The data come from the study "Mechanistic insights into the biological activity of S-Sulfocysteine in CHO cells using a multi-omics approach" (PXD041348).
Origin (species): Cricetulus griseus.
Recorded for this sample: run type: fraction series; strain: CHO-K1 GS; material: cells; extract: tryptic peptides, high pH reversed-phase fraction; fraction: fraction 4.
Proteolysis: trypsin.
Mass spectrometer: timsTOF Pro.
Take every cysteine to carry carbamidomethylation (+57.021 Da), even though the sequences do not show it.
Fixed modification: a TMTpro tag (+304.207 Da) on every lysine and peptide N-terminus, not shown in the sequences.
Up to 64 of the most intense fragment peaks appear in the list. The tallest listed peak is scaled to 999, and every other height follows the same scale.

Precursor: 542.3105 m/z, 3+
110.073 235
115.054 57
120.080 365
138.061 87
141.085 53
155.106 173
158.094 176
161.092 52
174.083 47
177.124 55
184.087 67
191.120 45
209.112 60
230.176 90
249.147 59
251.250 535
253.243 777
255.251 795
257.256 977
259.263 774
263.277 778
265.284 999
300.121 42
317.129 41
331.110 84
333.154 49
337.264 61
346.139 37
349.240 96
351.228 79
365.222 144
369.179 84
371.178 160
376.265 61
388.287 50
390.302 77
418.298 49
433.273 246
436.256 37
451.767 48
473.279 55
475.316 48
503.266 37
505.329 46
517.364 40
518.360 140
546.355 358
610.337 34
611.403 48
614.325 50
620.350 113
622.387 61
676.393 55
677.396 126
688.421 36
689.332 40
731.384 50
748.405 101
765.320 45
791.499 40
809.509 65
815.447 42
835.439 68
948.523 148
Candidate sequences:
1) QLMLSQFAQVR [99%]
Modifications: only the fixed ones
Theoretical neutral mass: 1623.9091 Da
Precursor mass error: +0.3 ppm
Share of listed intensity explained: 18%
Cleavages seen: 7 of 10
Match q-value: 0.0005
Protein: Ubiquitin-associated domain-containing protein 2 (Ubac2, A0A9J7KEV4)
Species: Cricetulus griseus
Measured neutral mass: 1623.910 Da
Residues the ladder does not order: A8-R11
Fragment matches:
- immonium F, 120.080
- y1-NH3, 158.094
- b1, 433.273
- y4, 473.279
- a2, 518.360
- b2, 546.355
- y5, 620.350
- b3, 677.396
- y6-NH3, 731.384
- y6, 748.405
- y7, 835.439
- y8, 948.523